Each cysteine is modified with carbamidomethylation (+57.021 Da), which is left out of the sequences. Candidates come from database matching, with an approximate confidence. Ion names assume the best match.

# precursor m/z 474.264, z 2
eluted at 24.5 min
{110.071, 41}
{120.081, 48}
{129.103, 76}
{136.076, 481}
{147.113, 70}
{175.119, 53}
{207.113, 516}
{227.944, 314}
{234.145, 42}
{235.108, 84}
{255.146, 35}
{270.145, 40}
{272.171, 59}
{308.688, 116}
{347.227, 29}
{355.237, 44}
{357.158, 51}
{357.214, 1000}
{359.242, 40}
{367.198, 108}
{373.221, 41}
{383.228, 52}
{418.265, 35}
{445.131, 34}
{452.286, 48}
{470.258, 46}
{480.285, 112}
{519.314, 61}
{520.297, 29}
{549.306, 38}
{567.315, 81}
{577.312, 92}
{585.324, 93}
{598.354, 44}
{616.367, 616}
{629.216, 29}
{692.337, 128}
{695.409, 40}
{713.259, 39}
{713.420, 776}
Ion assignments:
| m/z | ion |
|---|---|
| 147.113 | y1+ |
| 234.145 | y2+ |
| 347.227 | y3+ |
| 418.265 | y4+ |
| 519.314 | y5+ |
| 616.367 | y6+ |
| 308.688 | y6++ |
| 713.420 | y7+ |
| 357.214 | y7++ |
| 235.108 | b2+ |
| 129.103 | y1-H2O+ |
| 598.354 | y6-H2O+ |
| 695.409 | y7-H2O+ |
| 207.113 | a2+ |
| 270.145 | internal PTA |
| 367.198 | internal PPTA |
| 383.228 | internal PTAL |
| 470.258 | internal PTALS |
| 480.285 | internal PPTAL |
| 567.315 | internal PPTALS |
| 136.076 | imm Y |
Leading candidate: AYPPTALSK
Estimated confidence: 0.99
Mods: none
Calculated monoisotopic mass: 946.5124 Da
Bonds covered: 7 of 8
Measured neutral mass: 946.513 Da

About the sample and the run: Organisms in this study: Mus musculus and Heterocephalus glaber. The study asks how naked mole-rat hearts handle glycogen under anoxia and whether amylase protein is present in naked mole-rat and mouse organs. Heart, liver and brain homogenates from both species were separated by SDS-PAGE, and bands in the expected amylase size ranges were excised and analysed by proteomics to verify amylase. Conditions of this sample: extract: in-gel tryptic digest. enzyme=trypsin. Spectra were acquired by HCD fragmentation; the instrument was Orbitrap Exploris 480.